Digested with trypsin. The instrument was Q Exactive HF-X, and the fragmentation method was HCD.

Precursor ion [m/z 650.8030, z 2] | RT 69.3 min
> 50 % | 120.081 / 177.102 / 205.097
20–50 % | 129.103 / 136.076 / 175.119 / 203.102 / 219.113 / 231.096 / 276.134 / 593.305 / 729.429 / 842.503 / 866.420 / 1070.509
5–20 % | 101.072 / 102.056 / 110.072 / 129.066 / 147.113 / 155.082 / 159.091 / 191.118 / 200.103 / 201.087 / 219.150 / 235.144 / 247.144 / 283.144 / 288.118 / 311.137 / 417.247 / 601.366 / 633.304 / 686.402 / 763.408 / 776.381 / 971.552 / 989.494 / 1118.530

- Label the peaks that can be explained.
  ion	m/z
y1	175.119
y5	593.305
y7	763.408
y8	866.420
y10	1070.509
b2	231.096
b3	288.118
a2	203.102
imm(E)	102.056
imm(F)	120.081

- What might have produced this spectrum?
  TEGFCGLPSFSR
Estimated confidence: firm

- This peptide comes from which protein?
  Alpha-ketoglutarate-dependent dioxygenase alkB homolog 4 (ALKBH4, Q9NXW9), residues 122 to 133.

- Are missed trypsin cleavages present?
  There are none.

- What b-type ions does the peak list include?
  b2 and b3.

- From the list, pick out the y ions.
  y1, y5, y7, y8 and y10.